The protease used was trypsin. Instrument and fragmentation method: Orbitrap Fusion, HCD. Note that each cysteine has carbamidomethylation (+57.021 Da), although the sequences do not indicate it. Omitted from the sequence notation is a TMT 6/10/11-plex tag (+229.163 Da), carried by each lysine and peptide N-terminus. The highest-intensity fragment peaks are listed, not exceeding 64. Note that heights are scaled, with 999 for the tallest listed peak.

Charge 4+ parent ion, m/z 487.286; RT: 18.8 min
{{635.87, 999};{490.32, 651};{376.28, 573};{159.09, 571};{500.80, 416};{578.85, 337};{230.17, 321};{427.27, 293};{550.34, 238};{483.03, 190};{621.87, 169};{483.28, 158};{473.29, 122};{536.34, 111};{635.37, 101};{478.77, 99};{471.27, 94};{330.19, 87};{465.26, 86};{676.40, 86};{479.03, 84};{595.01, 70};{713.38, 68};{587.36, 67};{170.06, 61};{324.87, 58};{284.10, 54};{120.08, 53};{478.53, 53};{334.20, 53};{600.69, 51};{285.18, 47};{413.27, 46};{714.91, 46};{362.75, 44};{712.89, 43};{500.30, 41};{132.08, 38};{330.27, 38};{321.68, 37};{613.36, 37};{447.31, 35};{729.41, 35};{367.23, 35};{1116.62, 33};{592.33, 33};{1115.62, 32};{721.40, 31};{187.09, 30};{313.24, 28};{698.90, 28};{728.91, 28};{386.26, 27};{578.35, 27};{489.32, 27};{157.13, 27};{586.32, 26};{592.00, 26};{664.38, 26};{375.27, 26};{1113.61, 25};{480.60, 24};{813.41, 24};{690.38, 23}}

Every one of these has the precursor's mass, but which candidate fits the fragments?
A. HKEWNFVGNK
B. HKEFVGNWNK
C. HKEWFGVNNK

Selected: B, HKEFVGNWNK. b and y ions with a match: 7 for A, 13 for B and 7 for C.

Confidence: 0.99
Annotation: 376.28 -> y1; 490.32 -> y2; 676.40 -> y3; 367.23 -> b1; 362.75 -> b2²⁺; 427.27 -> b3²⁺; 285.18 -> b3³⁺; 500.80 -> b4²⁺; 334.20 -> b4³⁺; 550.34 -> b5²⁺; 578.85 -> b6²⁺; 635.87 -> b7²⁺; 728.91 -> b8²⁺; 473.29 -> y2-NH3; 330.19 -> y3-NH3²⁺; 483.03 -> p-NH3⁴⁺; 120.08 -> imm F; 159.09 -> imm W; 230.17 -> cleaved tag; 483.28 -> p-NH3⁴⁺+i; 729.41 -> b8²⁺+i